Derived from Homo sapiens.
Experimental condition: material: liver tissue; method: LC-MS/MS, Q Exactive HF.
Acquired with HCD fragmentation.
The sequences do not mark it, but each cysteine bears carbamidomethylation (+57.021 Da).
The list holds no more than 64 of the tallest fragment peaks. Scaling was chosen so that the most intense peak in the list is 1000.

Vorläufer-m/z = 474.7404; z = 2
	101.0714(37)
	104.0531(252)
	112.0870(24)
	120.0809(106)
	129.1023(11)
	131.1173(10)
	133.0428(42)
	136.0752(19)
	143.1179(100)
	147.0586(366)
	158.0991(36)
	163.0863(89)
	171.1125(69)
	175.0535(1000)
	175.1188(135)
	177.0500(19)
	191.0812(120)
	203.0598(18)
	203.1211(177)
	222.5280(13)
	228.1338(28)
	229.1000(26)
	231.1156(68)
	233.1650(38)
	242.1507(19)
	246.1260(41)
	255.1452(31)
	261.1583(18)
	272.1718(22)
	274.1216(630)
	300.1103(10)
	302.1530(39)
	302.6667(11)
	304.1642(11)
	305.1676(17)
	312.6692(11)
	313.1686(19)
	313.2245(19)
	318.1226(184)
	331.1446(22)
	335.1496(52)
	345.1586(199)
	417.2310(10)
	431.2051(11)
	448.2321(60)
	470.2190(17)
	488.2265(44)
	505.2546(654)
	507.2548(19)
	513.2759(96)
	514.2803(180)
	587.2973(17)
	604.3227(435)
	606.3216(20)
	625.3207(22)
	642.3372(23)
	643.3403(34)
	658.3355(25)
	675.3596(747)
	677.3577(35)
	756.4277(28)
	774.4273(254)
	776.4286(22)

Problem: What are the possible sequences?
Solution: [+43.0058]-MVAVGICR, probability 99%

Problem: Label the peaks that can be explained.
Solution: 104.0531 (Imm-M); 112.0870 (Imm-R-NH3); 133.0428 (Imm-C(cam)); 143.1179 (internal-VA-CO); 147.0586 (a1); 171.1125 (internal-VA); 175.0535 (b1); 175.1188 (y1); 228.1338 (internal-AVG); 246.1260 (a2); 274.1216 (b2); 302.6667 (y5 2+); 318.1226 (y2-NH3); 331.1446 (internal-GIC); 335.1496 (y2); 345.1586 (b3); 431.2051 (y3-NH3); 448.2321 (y3); 488.2265 (y4-NH3); 505.2546 (y4); 587.2973 (y5-NH3); 604.3227 (y5); 658.3355 (y6-NH3); 675.3596 (y6); 774.4273 (y7)

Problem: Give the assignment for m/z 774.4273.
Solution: That's y7 at m/z 774.4273, in other words the last 7 residues (VAVGICR), charge 1+.

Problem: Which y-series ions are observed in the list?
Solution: y1, y2, y3, y4, y5, y6 and y7.